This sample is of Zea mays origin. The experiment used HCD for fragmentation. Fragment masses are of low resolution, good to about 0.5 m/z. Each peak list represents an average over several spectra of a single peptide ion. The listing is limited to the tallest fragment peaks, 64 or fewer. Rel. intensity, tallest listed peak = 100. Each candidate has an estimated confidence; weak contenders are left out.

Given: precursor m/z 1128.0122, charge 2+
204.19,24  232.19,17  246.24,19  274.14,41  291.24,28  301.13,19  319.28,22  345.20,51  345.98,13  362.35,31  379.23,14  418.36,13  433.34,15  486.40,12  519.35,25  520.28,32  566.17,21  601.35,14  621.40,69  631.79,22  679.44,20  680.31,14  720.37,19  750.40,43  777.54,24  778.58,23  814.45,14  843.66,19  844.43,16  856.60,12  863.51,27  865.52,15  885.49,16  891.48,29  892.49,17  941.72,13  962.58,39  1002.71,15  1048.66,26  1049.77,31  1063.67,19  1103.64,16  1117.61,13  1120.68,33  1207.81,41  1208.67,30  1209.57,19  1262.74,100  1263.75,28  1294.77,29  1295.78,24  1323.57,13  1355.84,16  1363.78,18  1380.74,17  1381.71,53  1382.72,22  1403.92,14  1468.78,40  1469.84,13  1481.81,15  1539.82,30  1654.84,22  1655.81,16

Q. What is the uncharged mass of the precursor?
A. 2254.010 Da, i.e. (m/z − 1.00728) × 2.

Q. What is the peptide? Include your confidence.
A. SWAAGQDASSSSGTANGVTSAASGK [high]

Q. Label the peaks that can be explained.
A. y2 204.19; a2 246.24; b2 274.14; y3 291.24; b3 345.20; y4 362.35; y5 433.34; y6 520.28; b6 601.35; y7 621.40; y8 720.37; y9 777.54; y10 891.48; y10 iso1 892.49; y11 962.58; b11 1048.66; y12 1063.67; y13-NH3 1103.64; b12-H2O 1117.61; y13 1120.68; y14 1207.81; y14 iso1 1208.67; y15 1294.77; y15 iso1 1295.78; y16-H2O 1363.78; y16 1381.71; y16 iso1 1382.72; y17 1468.78; y17 iso1 1469.84; y18 1539.82; y19 1654.84; y19 iso1 1655.81

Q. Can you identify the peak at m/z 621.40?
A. m/z 621.40 = y7; the last 7 residues (TSAASGK), charge 1+.